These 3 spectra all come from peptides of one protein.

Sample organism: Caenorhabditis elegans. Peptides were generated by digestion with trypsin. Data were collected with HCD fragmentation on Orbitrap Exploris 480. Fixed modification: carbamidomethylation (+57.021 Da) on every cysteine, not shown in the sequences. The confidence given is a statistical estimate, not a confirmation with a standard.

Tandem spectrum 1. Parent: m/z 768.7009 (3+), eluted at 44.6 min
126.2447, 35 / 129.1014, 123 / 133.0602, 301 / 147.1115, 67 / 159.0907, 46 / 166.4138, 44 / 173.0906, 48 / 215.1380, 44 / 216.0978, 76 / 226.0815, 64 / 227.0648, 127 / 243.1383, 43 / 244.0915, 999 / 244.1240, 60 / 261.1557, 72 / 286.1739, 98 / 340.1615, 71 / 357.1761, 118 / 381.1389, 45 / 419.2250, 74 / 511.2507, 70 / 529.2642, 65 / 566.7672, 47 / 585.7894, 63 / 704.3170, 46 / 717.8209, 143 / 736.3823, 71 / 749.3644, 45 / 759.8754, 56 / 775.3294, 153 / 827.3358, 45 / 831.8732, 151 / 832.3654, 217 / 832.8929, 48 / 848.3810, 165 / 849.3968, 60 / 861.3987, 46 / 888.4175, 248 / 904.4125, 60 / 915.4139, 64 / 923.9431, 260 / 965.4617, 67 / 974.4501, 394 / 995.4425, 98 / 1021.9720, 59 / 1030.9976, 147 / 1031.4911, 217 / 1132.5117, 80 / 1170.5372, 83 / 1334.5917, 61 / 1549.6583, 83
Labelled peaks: y1-18 129.10 | y1 147.11 | internal TA 173.09 | internal IT 215.14 | a2 216.10 | b2-18 226.08 | b2-17 227.06 | b2 244.09 | y2 261.16 | internal ITA 286.17 | b3 357.18 | y4 419.23 | b5-18 511.25 | b5 529.26 | y11^2 566.77 | y14^2 717.82 | y15^2 775.33 | y16^2 831.87 | y9 848.38 | y17^2 888.42 | y18-17^2 915.41 | y18^2 923.94 | y19-18^2 965.46 | y19^2 974.45 | y10 995.44 | y20^2 1031.00 | y20^2+i 1031.49 | y11 1132.51 | y15 1549.66
Potential peptides: {"DQITALLDTSNHFGSGNNSANK": "secure"}

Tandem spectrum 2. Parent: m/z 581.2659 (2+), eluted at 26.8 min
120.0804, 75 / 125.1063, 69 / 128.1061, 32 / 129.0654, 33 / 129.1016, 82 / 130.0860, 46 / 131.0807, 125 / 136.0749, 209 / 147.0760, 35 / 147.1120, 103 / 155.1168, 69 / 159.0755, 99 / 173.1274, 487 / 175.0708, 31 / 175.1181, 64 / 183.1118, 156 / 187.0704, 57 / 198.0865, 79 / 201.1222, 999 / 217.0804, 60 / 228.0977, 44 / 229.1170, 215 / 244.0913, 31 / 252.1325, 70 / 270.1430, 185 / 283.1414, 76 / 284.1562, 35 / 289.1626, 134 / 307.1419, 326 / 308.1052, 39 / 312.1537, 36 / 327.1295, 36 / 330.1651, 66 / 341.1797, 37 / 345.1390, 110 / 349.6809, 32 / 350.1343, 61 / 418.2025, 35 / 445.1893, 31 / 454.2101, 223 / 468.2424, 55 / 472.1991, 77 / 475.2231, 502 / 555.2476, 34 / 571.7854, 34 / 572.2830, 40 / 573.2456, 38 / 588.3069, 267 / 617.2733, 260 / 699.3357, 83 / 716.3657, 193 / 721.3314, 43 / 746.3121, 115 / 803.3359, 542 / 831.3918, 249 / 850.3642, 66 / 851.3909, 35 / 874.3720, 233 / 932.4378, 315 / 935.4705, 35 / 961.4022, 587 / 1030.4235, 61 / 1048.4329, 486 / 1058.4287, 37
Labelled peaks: imm F 120.08 | internal AG 129.07 | y1-18 129.10 | y1-17 130.09 | internal SA-28 131.08 | imm Y 136.07 | internal SS-28 147.08 | y1 147.11 | internal SA 159.08 | a2 173.13 | internal SS 175.07 | b2-18 183.11 | internal GE 187.07 | b2 201.12 | b3-18 270.14 | y2 307.14 | internal FC 308.11 | b4-18 341.18 | internal SAGE 345.14 | internal GEY 350.13 | y3 454.21 | y8-18^2 472.20 | y4 617.27 | y5 746.31 | y6 803.34 | y7 874.37 | y8 961.40 | y9-18 1030.42 | y9 1048.43
Potential peptides: {"LSSAGEYFCK": "secure"}

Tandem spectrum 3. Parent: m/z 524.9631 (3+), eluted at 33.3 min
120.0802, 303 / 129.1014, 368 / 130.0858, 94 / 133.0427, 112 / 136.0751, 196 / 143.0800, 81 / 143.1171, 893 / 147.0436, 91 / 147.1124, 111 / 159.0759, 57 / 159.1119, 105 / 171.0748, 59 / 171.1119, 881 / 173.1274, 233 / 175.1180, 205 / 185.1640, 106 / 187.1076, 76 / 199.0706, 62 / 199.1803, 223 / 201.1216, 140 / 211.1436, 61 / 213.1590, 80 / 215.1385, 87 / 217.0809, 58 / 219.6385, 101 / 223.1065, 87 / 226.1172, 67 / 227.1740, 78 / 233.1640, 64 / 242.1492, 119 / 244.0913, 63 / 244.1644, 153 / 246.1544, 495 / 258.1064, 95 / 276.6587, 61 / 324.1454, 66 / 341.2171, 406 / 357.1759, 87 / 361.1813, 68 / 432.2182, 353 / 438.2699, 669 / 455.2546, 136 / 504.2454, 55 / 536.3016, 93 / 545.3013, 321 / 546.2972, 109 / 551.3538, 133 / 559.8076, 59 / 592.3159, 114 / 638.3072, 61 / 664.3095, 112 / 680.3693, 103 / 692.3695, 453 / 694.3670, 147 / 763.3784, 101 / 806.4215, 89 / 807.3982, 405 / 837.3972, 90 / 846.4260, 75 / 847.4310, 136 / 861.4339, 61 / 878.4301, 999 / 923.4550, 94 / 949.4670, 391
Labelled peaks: y1-18 129.10 | y1-17 130.09 | y1 147.11 | y3^2 171.11 | a2 199.18 | y4^2 219.64 | b2 227.17 | y2 244.16 | b3 341.22 | y4 438.27 | b4 455.25 | y5 551.35 | y10^2 559.81 | b6 680.37 | b8 923.46
Potential peptides: {"LINNPQNEVLPPPK": "secure"}

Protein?
PIP-1 (spn-4, G5EF02).

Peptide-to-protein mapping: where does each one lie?
LINNPQNEVLPPPK (132-145), LSSAGEYFCK (212-221), DQITALLDTSNHFGSGNNSANK (269-290).

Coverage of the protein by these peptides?
13%, that is 46 of 351 residues.